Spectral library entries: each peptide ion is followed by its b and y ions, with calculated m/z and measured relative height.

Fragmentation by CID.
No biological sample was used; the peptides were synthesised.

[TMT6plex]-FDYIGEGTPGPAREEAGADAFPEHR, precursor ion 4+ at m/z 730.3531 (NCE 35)
(903.930 | 999) <y17++>
(602.955 | 889) <y17+++>
(538.273 | 729) <y4>
(1117.532 | 400) <b20++>
(768.413 | 380) <b4>
(1112.546 | 310) <b8>
(954.477 | 230) <b6>
(1082.013 | 230) <b19++>
(655.329 | 200) <b3>
(685.342 | 180) <y5>
(698.659 | 170) <y20+++>
(825.434 | 150) <b5>
(855.403 | 150) <y16++>
(982.964 | 150) <y19++>
(1011.498 | 150) <b7>
(1191.066 | 140) <b21++>
(915.431 | 130) <b24+++>
(826.892 | 120) <y15++>
(1024.500 | 100) <b18++>
(756.379 | 90) <y6>
(871.406 | 90) <y7>
(960.470 | 90) <b16++>
(988.981 | 90) <b17++>
(269.640 | 80) <y4++>
(312.178 | 80) <y2>
(636.638 | 70) <y18+++>
(1075.996 | 70) <y21++>
(378.693 | 60) <y6++>
(492.266 | 60) <b2>
(535.754 | 60) <y10++>
(343.174 | 50) <y5++>
(664.797 | 40) <y12++>
(924.952 | 40) <b15++>
(436.206 | 30) <y7++>
(441.220 | 30) <y3>
(500.236 | 30) <y9++>
(795.909 | 30) <b13++>
(809.716 | 30) <y23+++>
(848.058 | 30) <y24+++>
(860.431 | 30) <b14++>
(999.464 | 30) <y9>
(471.725 | 20) <y8++>
(551.597 | 20) <y15+++>
(570.605 | 20) <y16+++>
(600.276 | 20) <y11++>
(742.847 | 20) <y13++>
(778.366 | 20) <y14++>
(942.443 | 20) <y8>
(1304.114 | 20) <b23++>
(314.819 | 10) <y8+++>
(377.239 | 10) <b1>
(755.361 | 10) <y22+++>
(1047.485 | 10) <y20++>
(1070.501 | 10) <y10>

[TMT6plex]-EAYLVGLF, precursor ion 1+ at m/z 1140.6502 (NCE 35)
(975.571 | 999) <b7>
(805.466 | 979) <b5>
(706.397 | 809) <b4>
(862.487 | 679) <b6>
(593.313 | 440) <b3>
(430.250 | 120) <b2>
(359.213 | 60) <b1>

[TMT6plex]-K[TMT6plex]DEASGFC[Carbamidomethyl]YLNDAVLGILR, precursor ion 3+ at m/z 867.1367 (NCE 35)
(815.421 | 999) <b10++>
(970.568 | 919) <y9>
(741.498 | 869) <y7>
(929.956 | 869) <b12++>
(677.347 | 749) <b8++>
(758.879 | 749) <b9++>
(965.474 | 599) <b13++>
(1083.652 | 589) <y10>
(571.393 | 390) <y5>
(597.332 | 370) <b7++>
(351.731 | 340) <b2++>
(1015.009 | 330) <b14++>
(1246.715 | 330) <y11>
(856.525 | 320) <y8>
(1071.551 | 300) <b15++>
(458.309 | 290) <y4>
(670.461 | 250) <y6>
(523.798 | 240) <b6++>
(1100.061 | 240) <b16++>
(702.455 | 230) <b2>
(1193.657 | 200) <b7>
(1213.146 | 200) <b18++>
(1406.746 | 190) <y12>
(1156.604 | 180) <b17++>
(416.252 | 160) <b3++>
(849.438 | 160) <y15++>
(831.498 | 150) <b3>
(495.287 | 140) <b5++>
(1006.991 | 130) <y18++>
(703.877 | 110) <y12++>
(902.535 | 100) <b4>
(989.567 | 100) <b5>
(872.442 | 90) <b11++>
(1046.588 | 80) <b6>
(451.771 | 60) <b4++>
(884.956 | 60) <y16++>
(1610.836 | 60) <y14>
(1897.948 | 60) <y17>
(777.411 | 50) <y13++>
(805.922 | 50) <y14++>
(1553.814 | 50) <y13>
(288.203 | 40) <y2>
(401.287 | 40) <y3>
(587.428 | 40) <b1>
(949.477 | 40) <y17++>
(1353.687 | 40) <b8>
(1629.835 | 40) <b10>
(542.330 | 30) <y10++>
(1516.751 | 30) <b9>
(1697.868 | 30) <y15>
(1768.905 | 30) <y16>
(294.218 | 20) <b1++>
(428.766 | 20) <y8++>
(335.734 | 10) <y6++>

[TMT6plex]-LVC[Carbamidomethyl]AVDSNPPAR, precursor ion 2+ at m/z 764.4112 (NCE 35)
(641.337 | 999) <y6>
(887.486 | 779) <b6>
(1088.561 | 310) <b8>
(1185.614 | 290) <b9>
(1086.500 | 250) <y10>
(440.262 | 210) <y4>
(343.254 | 200) <b1>
(442.323 | 160) <b2>
(673.390 | 140) <b4>
(756.363 | 110) <y7>
(602.353 | 100) <b3>
(926.469 | 100) <y9>
(772.459 | 80) <b5>
(855.432 | 80) <y8>
(974.518 | 60) <b7>
(554.305 | 40) <y5>
(1353.703 | 30) <b11>

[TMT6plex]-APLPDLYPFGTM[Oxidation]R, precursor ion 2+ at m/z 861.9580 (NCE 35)
(723.424 | 999) <b5>
(1000.492 | 759) <y8>
(1422.709 | 569) <y12>
(301.207 | 460) <b1>
(724.345 | 440) <y6>
(999.571 | 340) <b7>
(1212.572 | 260) <y10>
(511.344 | 250) <b3>
(606.790 | 90) <y10++>
(836.508 | 90) <b6>
(887.408 | 60) <y7>
(1243.692 | 60) <b9>
(398.260 | 40) <b2>
(1115.519 | 30) <y9>
(711.858 | 20) <y12++>
(1401.762 | 20) <b11>
(1548.797 | 20) <b12>
(423.202 | 10) <y3>
(663.332 | 10) <y11++>
(1096.624 | 10) <b8>
(1300.714 | 10) <b10>
(1325.656 | 10) <y11>

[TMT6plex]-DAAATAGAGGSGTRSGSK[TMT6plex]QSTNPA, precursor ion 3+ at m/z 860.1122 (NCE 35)
(1117.570 | 999) <y23++>
(1118.600 | 576) <y9>
(1046.533 | 500) <y21++>
(1082.051 | 500) <y22++>
(760.405 | 461) <y13++>
(924.972 | 346) <y18++>
(1196.615 | 346) <b22++>
(345.197 | 307) <b1>
(787.415 | 307) <b7>
(1011.014 | 307) <y20++>
(487.271 | 269) <b3>
(558.308 | 269) <b4>
(730.393 | 269) <b6>
(960.490 | 269) <y19++>
(416.234 | 231) <b2>
(687.352 | 231) <b14++>
(659.356 | 192) <b5>
(832.432 | 154) <y15++>
(803.921 | 115) <y14++>
(915.473 | 115) <b9>
(972.495 | 115) <b10>
(1045.553 | 115) <b19++>
(1205.632 | 115) <y10>
(731.894 | 77) <y12++>
(896.461 | 77) <y17++>
(974.547 | 77) <y7>
(981.524 | 77) <b18++>
(1059.527 | 77) <b11>
(1061.579 | 77) <y8>
(1089.069 | 77) <b20++>
(1139.593 | 77) <b21++>
(487.777 | 38) <y7++>
(759.379 | 38) <b16++>
(802.895 | 38) <b17++>
(1116.548 | 38) <b12>
(1217.596 | 38) <b13>

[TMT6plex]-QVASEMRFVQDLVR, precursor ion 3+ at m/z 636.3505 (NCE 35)
(582.321 | 999) <y9++>
(760.890 | 999) <b11++>
(876.494 | 500) <y7>
(875.449 | 390) <b6>
(744.409 | 340) <b5>
(387.271 | 320) <y3>
(817.432 | 260) <b12++>
(866.966 | 210) <b13++>
(615.366 | 180) <b4>
(516.279 | 90) <b7++>
(775.411 | 90) <y13++>
(365.216 | 70) <y6++>
(358.229 | 60) <b1>
(528.334 | 60) <b3>
(703.377 | 60) <b10++>
(457.297 | 50) <b2>
(502.298 | 50) <y4>
(516.801 | 50) <y8++>
(725.877 | 50) <y12++>
(729.425 | 40) <y6>
(589.813 | 20) <b8++>
(646.843 | 20) <y10++>
(690.359 | 20) <y11++>

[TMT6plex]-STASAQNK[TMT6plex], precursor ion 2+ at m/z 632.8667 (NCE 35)
(776.446 | 999) <y5>
(490.319 | 739) <y2>
(618.377 | 559) <y3>
(948.531 | 549) <y7>
(489.287 | 500) <b3>
(576.319 | 500) <b4>
(775.415 | 490) <b6>
(847.484 | 470) <y6>
(689.414 | 430) <y4>
(376.276 | 360) <y1>
(889.458 | 360) <b7>
(418.250 | 340) <b2>
(317.202 | 330) <b1>
(647.356 | 210) <b5>
(345.211 | 30) <y4++>
(474.769 | 30) <y7++>

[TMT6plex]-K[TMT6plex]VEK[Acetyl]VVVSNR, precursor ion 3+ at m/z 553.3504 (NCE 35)
(592.394 | 999) <b6++>
(641.929 | 470) <b7++>
(493.326 | 410) <b4++>
(408.273 | 300) <b3++>
(542.860 | 300) <b5++>
(574.331 | 290) <y5>
(673.399 | 210) <y6>
(742.466 | 200) <b9++>
(294.218 | 180) <b1++>
(685.445 | 170) <b8++>
(475.262 | 160) <y4>
(843.505 | 160) <y7>
(376.194 | 130) <y3>
(343.752 | 100) <b2++>
(686.497 | 80) <b2>
(175.119 | 70) <y1>
(587.428 | 60) <b1>
(972.547 | 60) <y8>
(1071.616 | 50) <y9>
(536.311 | 40) <y9++>
(815.539 | 30) <b3>
(289.162 | 20) <y2>
(422.256 | 20) <y7++>
(985.645 | 20) <b4>
(1084.713 | 20) <b5>
(188.601 | 10) <y3++>
(486.777 | 10) <y8++>

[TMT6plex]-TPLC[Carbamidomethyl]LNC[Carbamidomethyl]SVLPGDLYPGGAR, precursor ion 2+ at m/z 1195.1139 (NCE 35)
(1002.500 | 999) <y10>
(733.399 | 729) <y7>
(1387.728 | 549) <b10>
(1115.584 | 310) <y11>
(1274.643 | 280) <b9>
(1656.829 | 240) <b13>
(457.252 | 140) <y5>
(1301.685 | 120) <y13>
(1575.758 | 120) <y15>
(1088.543 | 90) <b7>
(1461.715 | 90) <y14>
(928.512 | 80) <b6>
(1175.575 | 80) <b8>
(1932.976 | 80) <b15>
(701.385 | 70) <b4>
(814.469 | 70) <b5>
(1214.653 | 70) <y12>
(1688.842 | 70) <y16>
(620.315 | 60) <y6>
(848.426 | 50) <y8>
(905.448 | 50) <y9>
(1848.873 | 50) <y17>
(541.355 | 40) <b3>
(844.925 | 40) <y16++>
(1030.009 | 30) <y19++>
(1769.913 | 30) <b14>
(1541.802 | 20) <b12>
(1484.780 | 10) <b11>
(1961.957 | 10) <y18>

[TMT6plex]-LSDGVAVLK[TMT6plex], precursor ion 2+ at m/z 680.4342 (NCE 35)
(815.555 | 999) <y6>
(545.313 | 969) <b3>
(489.360 | 280) <y2>
(659.465 | 280) <y4>
(1017.614 | 270) <y8>
(871.509 | 240) <b7>
(376.276 | 220) <y1>
(772.440 | 200) <b6>
(701.403 | 170) <b5>
(984.593 | 160) <b8>
(588.428 | 150) <y3>
(343.254 | 130) <b1>
(602.335 | 120) <b4>
(930.582 | 80) <y7>
(430.286 | 60) <b2>
(758.534 | 40) <y5>